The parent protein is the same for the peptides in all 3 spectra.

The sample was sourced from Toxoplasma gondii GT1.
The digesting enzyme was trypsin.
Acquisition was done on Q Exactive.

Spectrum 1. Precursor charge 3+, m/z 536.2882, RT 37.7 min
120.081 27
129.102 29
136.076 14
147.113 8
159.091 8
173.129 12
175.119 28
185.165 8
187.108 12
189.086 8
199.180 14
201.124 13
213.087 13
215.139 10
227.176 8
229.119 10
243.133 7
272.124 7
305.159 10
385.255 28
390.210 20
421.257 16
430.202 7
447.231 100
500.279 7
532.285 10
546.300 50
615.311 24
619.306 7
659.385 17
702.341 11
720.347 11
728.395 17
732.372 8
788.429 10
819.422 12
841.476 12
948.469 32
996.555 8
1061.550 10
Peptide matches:
  KEDLFSVEIVGGGTR 0.99
Identified fragments: immonium F (120.081), y1 (175.119), int. SV (187.108), int. DL-CO (201.124), int. EI-CO (215.139), int. DL (229.119), int. EI (243.133), y4 (390.210), y5-NH3 (430.202), y5 (447.231), y6 (546.300), b5-H2O (615.311), y7 (659.385), b6-H2O (702.341), y8 (788.429), b7 (819.422), b8 (948.469), b9 (1061.550)

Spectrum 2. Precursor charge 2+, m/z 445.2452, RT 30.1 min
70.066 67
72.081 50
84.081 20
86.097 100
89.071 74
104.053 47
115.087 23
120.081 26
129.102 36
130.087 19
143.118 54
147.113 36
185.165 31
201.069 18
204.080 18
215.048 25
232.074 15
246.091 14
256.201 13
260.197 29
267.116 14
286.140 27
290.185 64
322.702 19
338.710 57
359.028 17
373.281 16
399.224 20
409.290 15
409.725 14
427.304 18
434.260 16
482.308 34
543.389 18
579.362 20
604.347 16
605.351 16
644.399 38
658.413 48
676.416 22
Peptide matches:
  MNPLSSLK 0.98
Identified fragments: immonium P (70.066), immonium K-NH3 (84.081), immonium L/I (86.097), immonium M (104.053), y1-H2O (129.102), y1-NH3 (130.087), y1 (147.113), b2 (246.091), y2 (260.197), y6++ (322.702), y4 (434.260), y6 (644.399)

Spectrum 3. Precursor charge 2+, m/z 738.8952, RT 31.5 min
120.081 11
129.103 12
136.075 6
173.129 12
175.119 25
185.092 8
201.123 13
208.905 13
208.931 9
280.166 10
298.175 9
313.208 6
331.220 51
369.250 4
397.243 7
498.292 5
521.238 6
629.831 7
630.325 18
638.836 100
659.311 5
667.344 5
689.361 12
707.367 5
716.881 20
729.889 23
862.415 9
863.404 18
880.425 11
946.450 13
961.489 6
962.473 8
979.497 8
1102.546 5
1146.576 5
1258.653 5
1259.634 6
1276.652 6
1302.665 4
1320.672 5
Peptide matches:
  VTPSLVGFTEDRR 0.99
Identified fragments: immonium F (120.081), a2 (173.129), y1 (175.119), int. PS (185.092), b2 (201.123), b3-H2O (280.166), b3 (298.175), y2-H2O (313.208), y2 (331.220), int. PSLV (397.243), b5 (498.292), y11-H2O++ (629.831), y11-NH3++ (630.325), y11++ (638.836), y5-NH3 (659.311), y12++ (689.361), prec-H2O++ (729.889), y7-H2O (862.415), y7-NH3 (863.404), y7 (880.425), y8-H2O (961.489), y8-NH3 (962.473), y8 (979.497), b11 (1146.576), y11-H2O (1258.653), y11-NH3 (1259.634), y11 (1276.652), b12 (1302.665)

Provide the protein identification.
DnaK family protein (TGGT1_219310, S7V1R0).

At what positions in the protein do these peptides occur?
VTPSLVGFTEDRR (34-46), MNPLSSLK (256-263), KEDLFSVEIVGGGTR (334-348).

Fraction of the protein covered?
36 of 818 residues, which is 4%.